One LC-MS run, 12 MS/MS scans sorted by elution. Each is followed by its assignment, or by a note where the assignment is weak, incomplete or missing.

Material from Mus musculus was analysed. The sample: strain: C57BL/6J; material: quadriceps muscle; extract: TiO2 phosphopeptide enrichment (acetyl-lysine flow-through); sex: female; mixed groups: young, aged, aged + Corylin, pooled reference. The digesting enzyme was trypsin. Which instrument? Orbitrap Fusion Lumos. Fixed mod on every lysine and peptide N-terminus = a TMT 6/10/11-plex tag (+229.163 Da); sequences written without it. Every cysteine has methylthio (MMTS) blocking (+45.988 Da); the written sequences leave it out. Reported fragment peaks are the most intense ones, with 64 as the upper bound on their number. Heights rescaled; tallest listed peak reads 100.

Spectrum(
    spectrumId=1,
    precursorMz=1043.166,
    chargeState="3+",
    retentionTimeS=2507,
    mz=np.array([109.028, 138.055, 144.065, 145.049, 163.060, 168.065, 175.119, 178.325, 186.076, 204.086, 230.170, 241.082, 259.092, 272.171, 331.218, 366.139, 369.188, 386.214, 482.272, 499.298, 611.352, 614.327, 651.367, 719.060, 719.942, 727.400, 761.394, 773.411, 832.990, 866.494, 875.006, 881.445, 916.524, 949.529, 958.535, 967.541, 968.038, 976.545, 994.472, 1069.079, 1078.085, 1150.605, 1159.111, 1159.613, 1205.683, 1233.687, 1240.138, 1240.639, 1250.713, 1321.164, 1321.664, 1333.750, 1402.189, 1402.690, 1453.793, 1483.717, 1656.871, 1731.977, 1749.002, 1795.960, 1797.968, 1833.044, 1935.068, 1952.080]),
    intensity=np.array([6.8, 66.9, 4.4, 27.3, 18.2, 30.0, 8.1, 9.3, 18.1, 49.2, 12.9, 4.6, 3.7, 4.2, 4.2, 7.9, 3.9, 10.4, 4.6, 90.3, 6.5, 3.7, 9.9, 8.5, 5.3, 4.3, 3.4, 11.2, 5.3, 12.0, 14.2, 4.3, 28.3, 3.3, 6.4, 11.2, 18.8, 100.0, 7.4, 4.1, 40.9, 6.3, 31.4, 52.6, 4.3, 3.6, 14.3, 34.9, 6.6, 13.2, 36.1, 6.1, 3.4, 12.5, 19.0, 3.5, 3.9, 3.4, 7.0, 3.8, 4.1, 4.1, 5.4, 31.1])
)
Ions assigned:
175.119: y1
386.214: y3
499.298: y4
614.327: y5
761.394: y6
1205.683: y8
331.218: b1
1250.713: b7
369.188: y3-NH3
482.272: y4-NH3
1233.687: b7-NH3
138.055: ox HexNAc fragment
144.065: ox HexNAc fragment
168.065: ox HexNAc-2H2O
186.076: ox HexNAc-H2O
204.086: ox HexNAc
366.139: ox HexHexNAc
651.367: Y1(3+)
719.060: Y2(3+)
875.006: Y0(2+)
976.545: Y1(2+)
1078.085: Y2(2+)
1159.111: Y3(2+)
1240.138: Y4(2+)
1321.164: Y5(2+)
1749.002: Y0
1952.080: Y1
230.170: intact tag
1159.613: Y3(2+)+i
1240.639: Y4(2+)+i
1321.664: Y5(2+)+i
Peptide call: TN[+1378.4757]VSKFDLPNR
Confidence: 90%
Not ruled out: none found

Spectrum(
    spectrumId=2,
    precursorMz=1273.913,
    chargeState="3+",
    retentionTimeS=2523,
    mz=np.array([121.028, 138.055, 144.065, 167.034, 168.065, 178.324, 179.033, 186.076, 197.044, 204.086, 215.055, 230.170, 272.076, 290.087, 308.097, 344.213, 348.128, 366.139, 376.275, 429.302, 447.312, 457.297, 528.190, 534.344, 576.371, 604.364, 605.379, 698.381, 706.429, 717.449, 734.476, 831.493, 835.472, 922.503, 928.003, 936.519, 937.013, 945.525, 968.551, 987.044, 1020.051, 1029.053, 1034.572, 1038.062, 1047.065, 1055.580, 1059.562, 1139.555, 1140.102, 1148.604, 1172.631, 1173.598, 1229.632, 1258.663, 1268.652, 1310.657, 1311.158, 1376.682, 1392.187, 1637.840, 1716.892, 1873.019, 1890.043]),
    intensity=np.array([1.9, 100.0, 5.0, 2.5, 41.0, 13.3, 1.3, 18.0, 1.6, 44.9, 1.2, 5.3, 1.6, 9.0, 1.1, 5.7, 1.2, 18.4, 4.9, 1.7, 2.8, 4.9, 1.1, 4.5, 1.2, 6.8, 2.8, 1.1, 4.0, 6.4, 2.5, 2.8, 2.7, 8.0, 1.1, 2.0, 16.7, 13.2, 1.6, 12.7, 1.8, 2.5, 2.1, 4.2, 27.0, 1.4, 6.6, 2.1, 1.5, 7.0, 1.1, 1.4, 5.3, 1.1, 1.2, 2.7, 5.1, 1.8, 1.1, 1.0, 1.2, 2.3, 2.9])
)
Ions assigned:
376.275: y1
447.312: y2
534.344: y3
605.379: y4
706.429: y5
835.472: y6
922.503: y7
1059.562: y8
1173.598: y9
344.213: b1
457.297: b2
604.364: b3
717.449: b4
831.493: b5
968.551: b6
1055.580: b7
1268.652: b9-NH3
429.302: a2
576.371: a3
138.055: ox HexNAc fragment
144.065: ox HexNAc fragment
168.065: ox HexNAc-2H2O
186.076: ox HexNAc-H2O
204.086: ox HexNAc
290.087: ox NeuGc-H2O
308.097: ox NeuGc
366.139: ox HexHexNAc
528.190: ox Hex2HexNAc
698.381: Y1(3+)
945.525: Y0(2+)
1047.065: Y1(2+)
1148.604: Y2(2+)
1229.632: Y3(2+)
1310.657: Y4(2+)
1890.043: Y0
230.170: intact tag
1311.158: Y4(2+)+i
Peptide call: NLFLN[+1929.6719]HSETASAK
Confidence: 90%
Not ruled out: none found

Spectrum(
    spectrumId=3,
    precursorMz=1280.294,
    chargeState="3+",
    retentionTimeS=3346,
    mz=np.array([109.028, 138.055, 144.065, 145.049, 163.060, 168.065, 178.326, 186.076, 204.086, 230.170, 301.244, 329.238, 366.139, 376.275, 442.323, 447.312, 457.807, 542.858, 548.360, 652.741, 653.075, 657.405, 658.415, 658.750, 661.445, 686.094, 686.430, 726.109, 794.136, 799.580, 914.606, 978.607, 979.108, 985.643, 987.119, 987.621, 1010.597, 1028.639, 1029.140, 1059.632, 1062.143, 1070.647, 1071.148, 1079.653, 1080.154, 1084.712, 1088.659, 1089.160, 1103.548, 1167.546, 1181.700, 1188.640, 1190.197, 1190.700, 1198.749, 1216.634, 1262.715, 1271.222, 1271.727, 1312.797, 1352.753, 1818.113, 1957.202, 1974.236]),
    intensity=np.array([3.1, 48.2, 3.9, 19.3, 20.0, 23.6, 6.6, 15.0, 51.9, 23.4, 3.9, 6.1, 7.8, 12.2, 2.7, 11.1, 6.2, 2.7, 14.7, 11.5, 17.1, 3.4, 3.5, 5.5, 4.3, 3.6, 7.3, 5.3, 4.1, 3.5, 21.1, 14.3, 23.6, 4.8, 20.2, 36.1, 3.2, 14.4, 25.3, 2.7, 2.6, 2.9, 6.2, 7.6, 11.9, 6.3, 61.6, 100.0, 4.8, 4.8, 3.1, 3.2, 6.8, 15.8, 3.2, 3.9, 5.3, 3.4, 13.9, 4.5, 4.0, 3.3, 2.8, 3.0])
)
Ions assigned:
376.275: y1
447.312: y2
548.360: y3
661.445: y4
1059.632: y8
329.238: b1
442.323: b2
799.580: b3
914.606: b4
457.807: b4(2+)
985.643: b5
1084.712: b6
542.858: b6(2+)
1198.749: b7
1312.797: b8
301.244: a1
138.055: ox HexNAc fragment
144.065: ox HexNAc fragment
168.065: ox HexNAc-2H2O
186.076: ox HexNAc-H2O
204.086: ox HexNAc
366.139: ox HexHexNAc
658.415: Y0(3+)
726.109: Y1(3+)
987.119: Y0(2+)
1088.659: Y1(2+)
1190.197: Y2(2+)
1271.222: Y3(2+)
230.170: intact tag
658.750: Y0(3+)+i
987.621: Y0(2+)+i
1089.160: Y1(2+)+i
1190.700: Y2(2+)+i
1271.727: Y3(2+)+i
Peptide call: VLKDAVNN[+1864.6342]ITAK at M+1
Confidence: 90%
Not ruled out: none found

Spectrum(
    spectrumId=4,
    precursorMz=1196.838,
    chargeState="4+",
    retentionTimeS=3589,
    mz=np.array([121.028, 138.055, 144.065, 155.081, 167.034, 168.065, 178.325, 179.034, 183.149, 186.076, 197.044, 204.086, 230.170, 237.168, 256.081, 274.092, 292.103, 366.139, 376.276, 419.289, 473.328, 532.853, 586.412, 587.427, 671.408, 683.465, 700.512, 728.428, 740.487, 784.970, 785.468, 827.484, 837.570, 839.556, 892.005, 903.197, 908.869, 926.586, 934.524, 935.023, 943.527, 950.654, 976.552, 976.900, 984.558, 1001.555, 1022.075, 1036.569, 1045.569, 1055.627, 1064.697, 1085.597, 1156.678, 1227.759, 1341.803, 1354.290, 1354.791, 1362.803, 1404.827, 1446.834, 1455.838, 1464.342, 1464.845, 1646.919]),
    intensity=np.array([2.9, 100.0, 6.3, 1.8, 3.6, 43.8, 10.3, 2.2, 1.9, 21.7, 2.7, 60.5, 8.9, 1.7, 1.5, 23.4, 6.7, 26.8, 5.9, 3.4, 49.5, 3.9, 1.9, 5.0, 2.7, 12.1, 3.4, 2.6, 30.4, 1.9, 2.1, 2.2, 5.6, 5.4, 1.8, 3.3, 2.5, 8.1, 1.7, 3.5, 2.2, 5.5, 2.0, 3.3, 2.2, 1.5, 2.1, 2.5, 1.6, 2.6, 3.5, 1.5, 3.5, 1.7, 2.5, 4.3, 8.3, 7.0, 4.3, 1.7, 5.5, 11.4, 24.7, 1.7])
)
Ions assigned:
376.276: y1
473.328: y2
237.168: y2(2+)
586.412: y3
683.465: y4
740.487: y5
839.556: y6
926.586: y7
1055.627: y8
1156.678: y9
587.427: b1
700.512: b2
837.570: b3
419.289: b3(2+)
950.654: b4
1064.697: b5
532.853: b5(2+)
1227.759: b6
1341.803: b7
671.408: b7(2+)
1455.838: b8
728.428: b8(2+)
784.970: b9(2+)
943.527: b12(2+)
934.524: b12-H2O(2+)
935.023: b12-NH3(2+)
984.558: b13-NH3(2+)
138.055: ox HexNAc fragment
144.065: ox HexNAc fragment
168.065: ox HexNAc-2H2O
186.076: ox HexNAc-H2O
204.086: ox HexNAc
274.092: ox NeuAc-H2O
292.103: ox NeuAc
366.139: ox HexHexNAc
908.869: Y0(3+)
1362.803: Y0(2+)
1464.342: Y1(2+)
1646.919: Y3(2+)
155.081: int. GP
230.170: intact tag
785.468: b9(2+)+i
1464.845: Y1(2+)+i
Peptide call: KLHINYNNLTESVGPLPK with an N-glycan of about 2060 Da, composition not settled
Confidence: 90%
Not ruled out: none found

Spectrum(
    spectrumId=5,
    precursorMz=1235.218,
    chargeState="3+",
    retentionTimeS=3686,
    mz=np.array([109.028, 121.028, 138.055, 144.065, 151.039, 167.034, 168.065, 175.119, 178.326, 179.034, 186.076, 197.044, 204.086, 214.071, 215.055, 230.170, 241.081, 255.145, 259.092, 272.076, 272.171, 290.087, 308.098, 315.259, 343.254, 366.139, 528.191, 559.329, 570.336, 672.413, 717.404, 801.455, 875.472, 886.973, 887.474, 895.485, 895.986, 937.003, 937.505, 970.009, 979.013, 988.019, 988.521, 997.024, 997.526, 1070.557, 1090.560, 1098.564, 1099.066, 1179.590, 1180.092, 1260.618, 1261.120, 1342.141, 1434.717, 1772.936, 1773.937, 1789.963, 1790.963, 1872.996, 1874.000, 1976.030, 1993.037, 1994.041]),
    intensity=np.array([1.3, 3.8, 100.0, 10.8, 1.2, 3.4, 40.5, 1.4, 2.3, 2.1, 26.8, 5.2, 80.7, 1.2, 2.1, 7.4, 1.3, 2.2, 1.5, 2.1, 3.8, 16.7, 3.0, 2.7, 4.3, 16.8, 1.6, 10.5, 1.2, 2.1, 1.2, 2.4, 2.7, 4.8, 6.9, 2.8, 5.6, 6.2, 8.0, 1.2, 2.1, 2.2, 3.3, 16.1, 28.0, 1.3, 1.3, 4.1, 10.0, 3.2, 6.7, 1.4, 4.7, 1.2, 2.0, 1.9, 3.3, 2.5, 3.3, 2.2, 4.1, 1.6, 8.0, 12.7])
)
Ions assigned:
175.119: y1
272.171: y2
570.336: y5
717.404: y6
875.472: y8
343.254: b1
559.329: b3
672.413: b4
801.455: b5
255.145: y2-NH3
315.259: a1
138.055: ox HexNAc fragment
144.065: ox HexNAc fragment
168.065: ox HexNAc-2H2O
186.076: ox HexNAc-H2O
204.086: ox HexNAc
366.139: ox HexHexNAc
528.191: ox Hex2HexNAc
895.485: Y0(2+)
997.024: Y1(2+)
1098.564: Y2(2+)
1179.590: Y3(2+)
1260.618: Y4(2+)
1789.963: Y0
1993.037: Y1
230.170: intact tag
895.986: Y0(2+)+i
997.526: Y1(2+)+i
1099.066: Y2(2+)+i
1180.092: Y3(2+)+i
1790.963: Y0+i
1994.041: Y1+i
Peptide call: ITDIENGTFANIPR carrying about 1914 Da of N-glycan of unsettled composition
Confidence: 90%
Not ruled out: none found

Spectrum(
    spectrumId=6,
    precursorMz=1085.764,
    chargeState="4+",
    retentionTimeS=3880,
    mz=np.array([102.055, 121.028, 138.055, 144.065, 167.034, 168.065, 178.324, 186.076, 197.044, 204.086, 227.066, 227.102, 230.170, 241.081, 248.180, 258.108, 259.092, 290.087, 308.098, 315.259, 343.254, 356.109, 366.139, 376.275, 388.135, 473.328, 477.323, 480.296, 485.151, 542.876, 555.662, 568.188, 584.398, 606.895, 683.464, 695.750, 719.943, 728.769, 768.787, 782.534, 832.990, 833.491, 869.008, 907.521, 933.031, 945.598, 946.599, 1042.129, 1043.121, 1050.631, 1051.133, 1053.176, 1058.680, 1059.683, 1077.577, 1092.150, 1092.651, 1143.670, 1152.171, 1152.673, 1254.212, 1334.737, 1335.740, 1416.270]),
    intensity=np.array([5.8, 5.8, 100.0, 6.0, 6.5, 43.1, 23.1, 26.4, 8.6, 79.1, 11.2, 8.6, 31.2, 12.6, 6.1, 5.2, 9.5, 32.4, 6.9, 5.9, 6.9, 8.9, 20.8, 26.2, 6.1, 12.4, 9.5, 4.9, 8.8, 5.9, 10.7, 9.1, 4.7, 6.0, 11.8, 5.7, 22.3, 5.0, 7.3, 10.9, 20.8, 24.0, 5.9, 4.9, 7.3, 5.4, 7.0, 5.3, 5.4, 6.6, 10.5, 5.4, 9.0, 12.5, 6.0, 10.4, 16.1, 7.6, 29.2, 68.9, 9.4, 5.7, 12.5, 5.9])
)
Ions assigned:
376.275: y1
477.323: y2
343.254: b1
584.398: b3
683.464: b4
782.534: b5
945.598: b6
1058.680: b7
315.259: a1
138.055: ox HexNAc fragment
144.065: ox HexNAc fragment
168.065: ox HexNAc-2H2O
186.076: ox HexNAc-H2O
204.086: ox HexNAc
366.139: ox HexHexNAc
1050.631: Y0(2+)
1152.171: Y1(2+)
1334.737: Y3(2+)
230.170: intact tag
1051.133: Y0(2+)+i
1152.673: Y1(2+)+i
Peptide call: LLQVVYLHSNNITK with an N-glycan of about 2239 Da, composition not settled, taking the precursor as the M+1 isotope peak
Confidence: 90%
Not ruled out: none found

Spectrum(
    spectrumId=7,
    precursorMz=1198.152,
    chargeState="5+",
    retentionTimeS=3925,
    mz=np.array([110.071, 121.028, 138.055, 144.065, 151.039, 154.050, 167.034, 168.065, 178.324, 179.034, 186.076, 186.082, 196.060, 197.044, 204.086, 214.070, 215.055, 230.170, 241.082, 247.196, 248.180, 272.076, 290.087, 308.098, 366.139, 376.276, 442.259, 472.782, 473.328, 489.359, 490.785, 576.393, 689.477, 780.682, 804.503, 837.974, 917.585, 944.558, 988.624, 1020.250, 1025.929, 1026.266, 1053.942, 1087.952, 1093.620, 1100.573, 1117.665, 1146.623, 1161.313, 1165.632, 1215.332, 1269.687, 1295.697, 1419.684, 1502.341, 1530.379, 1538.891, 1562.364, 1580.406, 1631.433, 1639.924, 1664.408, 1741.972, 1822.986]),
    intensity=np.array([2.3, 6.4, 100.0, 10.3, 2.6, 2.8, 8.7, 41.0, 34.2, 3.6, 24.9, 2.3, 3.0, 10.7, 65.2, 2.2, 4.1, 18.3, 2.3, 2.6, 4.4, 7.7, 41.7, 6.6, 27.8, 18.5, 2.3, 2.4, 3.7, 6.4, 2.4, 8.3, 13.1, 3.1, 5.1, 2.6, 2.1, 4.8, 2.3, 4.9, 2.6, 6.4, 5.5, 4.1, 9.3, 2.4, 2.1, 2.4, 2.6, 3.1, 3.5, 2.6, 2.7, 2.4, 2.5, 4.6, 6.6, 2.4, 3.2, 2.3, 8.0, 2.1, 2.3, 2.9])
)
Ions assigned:
376.276: y1
489.359: y2
576.393: y3
689.477: y4
804.503: y5
917.585: y6
988.624: y7
1117.665: y8
944.558: b5
472.782: b5(2+)
138.055: ox HexNAc fragment
144.065: ox HexNAc fragment
168.065: ox HexNAc-2H2O
186.076: ox HexNAc-H2O
204.086: ox HexNAc
290.087: ox NeuGc-H2O
308.098: ox NeuGc
366.139: ox HexHexNAc
1025.929: Y0(3+)
1093.620: Y1(3+)
1161.313: Y2(3+)
1215.332: Y3(3+)
1639.924: Y1(2+)
230.170: intact tag
1026.266: Y0(3+)+i
Peptide call: NAKGDEKEN[+2908.9848]ITAEALDLSLK at M+2
Confidence: 90%
Not ruled out: none found

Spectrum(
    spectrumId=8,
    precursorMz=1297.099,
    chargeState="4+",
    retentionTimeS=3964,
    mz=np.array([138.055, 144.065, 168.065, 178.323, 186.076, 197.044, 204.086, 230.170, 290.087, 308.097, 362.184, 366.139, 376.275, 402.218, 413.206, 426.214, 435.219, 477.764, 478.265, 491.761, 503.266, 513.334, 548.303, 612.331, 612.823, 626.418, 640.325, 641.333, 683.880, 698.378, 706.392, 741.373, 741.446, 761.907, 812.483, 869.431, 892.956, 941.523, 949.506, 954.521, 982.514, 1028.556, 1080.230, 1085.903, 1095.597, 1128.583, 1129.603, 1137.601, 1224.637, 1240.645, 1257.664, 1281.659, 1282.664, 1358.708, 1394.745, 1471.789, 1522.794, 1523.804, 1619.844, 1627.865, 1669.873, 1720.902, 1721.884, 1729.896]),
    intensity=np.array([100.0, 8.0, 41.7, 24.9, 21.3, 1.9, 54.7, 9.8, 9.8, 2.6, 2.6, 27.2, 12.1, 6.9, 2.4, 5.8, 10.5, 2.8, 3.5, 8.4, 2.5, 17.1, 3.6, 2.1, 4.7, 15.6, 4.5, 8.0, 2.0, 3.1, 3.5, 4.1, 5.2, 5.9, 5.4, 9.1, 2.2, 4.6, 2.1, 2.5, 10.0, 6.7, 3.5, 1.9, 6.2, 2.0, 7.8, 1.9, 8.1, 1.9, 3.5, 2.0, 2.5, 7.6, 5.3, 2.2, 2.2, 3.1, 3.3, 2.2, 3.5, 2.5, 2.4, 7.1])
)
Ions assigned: none
Peptide call: not identified

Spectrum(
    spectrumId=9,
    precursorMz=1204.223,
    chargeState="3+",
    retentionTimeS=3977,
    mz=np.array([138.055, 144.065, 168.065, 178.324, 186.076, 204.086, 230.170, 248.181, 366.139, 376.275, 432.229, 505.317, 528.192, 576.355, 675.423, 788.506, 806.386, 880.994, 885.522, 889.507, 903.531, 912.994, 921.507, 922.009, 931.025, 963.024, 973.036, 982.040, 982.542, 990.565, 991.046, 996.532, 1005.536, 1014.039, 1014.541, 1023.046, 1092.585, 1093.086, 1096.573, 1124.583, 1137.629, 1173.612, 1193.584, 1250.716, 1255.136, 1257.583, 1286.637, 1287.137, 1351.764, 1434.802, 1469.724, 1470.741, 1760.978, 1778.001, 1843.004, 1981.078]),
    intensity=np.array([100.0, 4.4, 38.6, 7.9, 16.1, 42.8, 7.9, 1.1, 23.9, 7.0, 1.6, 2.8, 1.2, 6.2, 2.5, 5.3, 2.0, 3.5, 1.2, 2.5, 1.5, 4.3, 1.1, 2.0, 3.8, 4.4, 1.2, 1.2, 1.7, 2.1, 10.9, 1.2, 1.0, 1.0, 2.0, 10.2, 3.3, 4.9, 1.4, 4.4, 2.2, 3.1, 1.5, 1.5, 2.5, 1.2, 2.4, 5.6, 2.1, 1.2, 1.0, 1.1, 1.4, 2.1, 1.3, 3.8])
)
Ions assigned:
376.275: y1
505.317: y2
576.355: y3
675.423: y4
788.506: y5
903.531: y6
990.565: y7
1137.629: y8
1250.716: y9
1351.764: y10
885.522: y6-H2O
1434.802: y11-CH4SO
138.055: ox HexNAc fragment
144.065: ox HexNAc fragment
168.065: ox HexNAc-2H2O
186.076: ox HexNAc-H2O
204.086: ox HexNAc
366.139: ox HexHexNAc
528.192: ox Hex2HexNAc
921.507: Y0(2+)
1023.046: Y1(2+)
1124.583: Y2(2+)
1286.637: Y4(2+)
230.170: intact tag
922.009: Y0(2+)+i
1287.137: Y4(2+)+i
Peptide call: NM[+15.9949]TLFSDLVAEK plus an N-glycan near 1769 Da; its composition is open
Confidence: 90%
Not ruled out: none found

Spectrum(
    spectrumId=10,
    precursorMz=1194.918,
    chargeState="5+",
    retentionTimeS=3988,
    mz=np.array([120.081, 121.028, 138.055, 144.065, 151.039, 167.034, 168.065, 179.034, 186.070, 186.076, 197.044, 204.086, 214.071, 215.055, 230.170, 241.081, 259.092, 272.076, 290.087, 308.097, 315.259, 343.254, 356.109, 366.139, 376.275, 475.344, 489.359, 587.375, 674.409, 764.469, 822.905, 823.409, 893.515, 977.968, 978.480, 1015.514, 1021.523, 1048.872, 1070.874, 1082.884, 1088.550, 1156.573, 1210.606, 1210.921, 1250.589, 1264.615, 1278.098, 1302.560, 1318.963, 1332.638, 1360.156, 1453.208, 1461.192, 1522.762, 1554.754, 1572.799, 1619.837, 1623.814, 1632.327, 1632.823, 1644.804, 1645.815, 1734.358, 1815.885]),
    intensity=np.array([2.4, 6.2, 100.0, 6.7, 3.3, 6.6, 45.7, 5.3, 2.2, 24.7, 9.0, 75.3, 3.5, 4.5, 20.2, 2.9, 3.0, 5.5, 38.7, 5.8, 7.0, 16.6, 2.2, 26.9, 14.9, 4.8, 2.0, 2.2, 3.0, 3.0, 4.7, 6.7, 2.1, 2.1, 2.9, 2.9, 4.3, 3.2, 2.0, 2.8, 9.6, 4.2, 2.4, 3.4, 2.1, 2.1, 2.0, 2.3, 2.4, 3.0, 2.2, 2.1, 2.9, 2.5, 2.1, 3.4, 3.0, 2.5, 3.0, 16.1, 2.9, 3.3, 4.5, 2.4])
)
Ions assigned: none
Peptide call: no confident match

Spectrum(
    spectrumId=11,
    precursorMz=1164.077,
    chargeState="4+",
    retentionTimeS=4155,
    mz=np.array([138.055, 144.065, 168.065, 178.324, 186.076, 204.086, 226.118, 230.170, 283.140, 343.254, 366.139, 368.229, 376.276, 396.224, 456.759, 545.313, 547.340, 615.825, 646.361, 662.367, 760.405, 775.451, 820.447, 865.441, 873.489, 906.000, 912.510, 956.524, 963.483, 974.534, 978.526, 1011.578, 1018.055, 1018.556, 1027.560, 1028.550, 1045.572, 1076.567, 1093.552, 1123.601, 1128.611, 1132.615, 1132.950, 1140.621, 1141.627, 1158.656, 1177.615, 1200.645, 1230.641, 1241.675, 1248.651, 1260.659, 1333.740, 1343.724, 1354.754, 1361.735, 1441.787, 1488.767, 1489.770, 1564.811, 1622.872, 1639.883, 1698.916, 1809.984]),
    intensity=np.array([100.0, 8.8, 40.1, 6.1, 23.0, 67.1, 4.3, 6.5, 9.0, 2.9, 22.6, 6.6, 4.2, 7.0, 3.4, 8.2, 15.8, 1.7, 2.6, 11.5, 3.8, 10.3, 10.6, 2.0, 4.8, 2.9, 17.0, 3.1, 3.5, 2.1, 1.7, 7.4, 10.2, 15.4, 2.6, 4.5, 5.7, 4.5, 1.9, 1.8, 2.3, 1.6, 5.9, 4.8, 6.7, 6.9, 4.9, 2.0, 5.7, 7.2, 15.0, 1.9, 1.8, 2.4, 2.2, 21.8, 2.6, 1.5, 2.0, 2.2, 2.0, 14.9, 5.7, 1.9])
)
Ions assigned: none
Peptide call: no confident match

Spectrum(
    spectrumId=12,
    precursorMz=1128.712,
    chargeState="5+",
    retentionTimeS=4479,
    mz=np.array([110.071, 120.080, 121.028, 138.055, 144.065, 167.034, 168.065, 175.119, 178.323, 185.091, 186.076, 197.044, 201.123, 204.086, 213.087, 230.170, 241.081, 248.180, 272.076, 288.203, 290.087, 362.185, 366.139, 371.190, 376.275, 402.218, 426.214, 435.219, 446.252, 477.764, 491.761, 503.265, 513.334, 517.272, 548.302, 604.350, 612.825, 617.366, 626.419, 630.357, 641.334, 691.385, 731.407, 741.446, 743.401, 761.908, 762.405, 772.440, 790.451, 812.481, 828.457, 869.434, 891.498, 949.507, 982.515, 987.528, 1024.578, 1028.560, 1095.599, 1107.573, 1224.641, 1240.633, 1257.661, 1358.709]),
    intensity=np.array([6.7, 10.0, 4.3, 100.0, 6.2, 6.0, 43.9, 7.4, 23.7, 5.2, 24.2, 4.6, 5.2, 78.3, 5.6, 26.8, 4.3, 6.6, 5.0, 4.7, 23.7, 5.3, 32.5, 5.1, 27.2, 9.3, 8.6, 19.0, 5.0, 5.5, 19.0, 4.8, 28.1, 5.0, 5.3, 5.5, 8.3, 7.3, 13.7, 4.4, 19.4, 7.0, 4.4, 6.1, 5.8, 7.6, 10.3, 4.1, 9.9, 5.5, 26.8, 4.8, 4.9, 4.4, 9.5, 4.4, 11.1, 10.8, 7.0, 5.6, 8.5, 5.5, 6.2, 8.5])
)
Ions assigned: none
Peptide call: unknown